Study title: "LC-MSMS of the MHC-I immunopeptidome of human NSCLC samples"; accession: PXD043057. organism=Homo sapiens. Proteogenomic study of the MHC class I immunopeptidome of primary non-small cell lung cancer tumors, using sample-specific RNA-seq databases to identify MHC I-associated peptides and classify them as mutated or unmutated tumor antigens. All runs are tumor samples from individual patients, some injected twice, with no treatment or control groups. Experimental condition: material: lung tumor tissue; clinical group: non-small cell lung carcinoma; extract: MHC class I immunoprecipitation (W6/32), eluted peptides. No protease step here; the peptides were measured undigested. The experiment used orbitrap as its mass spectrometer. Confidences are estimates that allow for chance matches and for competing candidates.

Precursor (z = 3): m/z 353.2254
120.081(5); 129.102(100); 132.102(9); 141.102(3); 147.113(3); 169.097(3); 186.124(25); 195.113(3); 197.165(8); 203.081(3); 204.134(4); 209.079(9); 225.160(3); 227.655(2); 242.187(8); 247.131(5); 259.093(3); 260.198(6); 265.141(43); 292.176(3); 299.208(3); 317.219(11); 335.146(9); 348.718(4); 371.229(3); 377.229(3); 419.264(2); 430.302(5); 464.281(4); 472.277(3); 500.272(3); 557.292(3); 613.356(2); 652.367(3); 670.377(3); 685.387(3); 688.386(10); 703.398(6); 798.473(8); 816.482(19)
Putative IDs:
1) KLKEELGKL, probability 0.99
PTMs: none
Elemental formula: C48H88N12O14
Calculated mass: 1056.6543 Da
Mass error: +0.1 ppm
Intensity explained: 26%
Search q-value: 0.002
Source protein: Optineurin (OPTN, Q96CV9)
Residues: 106-114
Taxon: Homo sapiens
Fragment annotation: 816.482 y7, 317.219 y3, 688.386 y6, 132.102 y1, 242.187 b2, 798.473 b7, 260.198 y2, 430.302 y4, 371.229 b6++, 500.272 internal-LKEE, 670.377 y6-H2O, 225.160 b2-NH3, 299.208 y3-H2O